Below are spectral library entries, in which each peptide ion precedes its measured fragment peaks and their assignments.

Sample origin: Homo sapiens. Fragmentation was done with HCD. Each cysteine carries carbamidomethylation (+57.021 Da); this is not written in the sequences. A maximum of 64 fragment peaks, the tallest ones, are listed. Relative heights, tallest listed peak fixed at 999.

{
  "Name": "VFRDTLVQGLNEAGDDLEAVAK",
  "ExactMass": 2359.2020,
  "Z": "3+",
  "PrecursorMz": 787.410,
  "peak_list": [[113.696,69],[120.081,142,"immonium F"],[129.103,200,"y1-18"],[129.258,63],[147.113,117,"y1"],[192.299,85],[211.925,85],[218.150,441,"y2"],[226.085,185,"NE-18 internal"],[244.093,175,"NE internal"],[255.995,112],[288.086,112],[294.954,118],[298.381,91],[312.157,142],[317.219,130,"y3"],[361.812,113],[388.256,443,"y4"],[455.771,123],[500.281,112,"y5-17"],[517.298,138,"y5"],[622.342,136,"b11(2+)"],[686.870,184,"b12(2+)"],[688.381,168],[704.406,137,"a6"],[732.399,793,"b6"],[778.416,146],[803.478,209,"a7"],[805.468,146],[831.480,840,"b7"],[860.441,139,"y8"],[861.448,149,"y8+i"],[905.020,156],[917.459,999,"y9"],[959.540,270,"b8"],[960.519,158],[988.508,595,"y10"],[1016.560,815,"b9"],[1042.964,154],[1101.644,206],[1231.573,151,"y12"],[1357.759,170],[1419.373,162],[2064.502,182]]
}
Est. probability: 0.99

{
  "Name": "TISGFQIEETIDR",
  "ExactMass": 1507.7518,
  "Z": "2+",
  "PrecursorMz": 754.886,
  "peak_list": [[110.071,56],[114.055,48],[120.080,245,"immonium F"],[130.065,80],[132.080,34],[136.075,213],[143.117,39],[159.091,362],[172.058,30],[175.118,173,"y1"],[181.138,95],[182.080,35],[186.123,35],[187.086,32],[187.143,999,"a2"],[201.122,39,"IS internal"],[215.138,265,"b2"],[242.810,39],[243.096,58],[258.122,21],[276.132,77,"FQ internal"],[290.145,48,"y2"],[292.127,95,"SGF internal"],[299.100,40],[302.170,35,"b3"],[309.154,32],[316.126,53],[317.184,21],[341.181,45,"b4-18"],[420.184,72,"SGFQ internal"],[482.159,31],[488.244,70,"b5-18"],[493.249,54,"y8-18(2+)"],[504.275,106,"y4"],[533.267,37],[580.223,36],[611.202,42],[633.318,127,"y5"],[672.373,66],[729.394,319,"b7-18"],[733.627,22],[739.260,158],[744.341,39],[745.871,42,"precursor-18(2+)"],[762.359,355,"y6"],[800.431,119],[875.445,400,"y7"],[887.465,94],[902.325,93],[973.357,227],[974.342,60],[974.518,140],[975.491,54],[985.485,63,"y8-18"],[986.473,90,"y8-17"],[1003.503,295,"y8"],[1085.521,41],[1103.528,99],[1150.567,130,"y9"],[1159.418,47],[1168.471,50],[1207.592,195,"y10"],[1289.591,36],[1294.621,895,"y11"]]
}
Est. probability: 0.99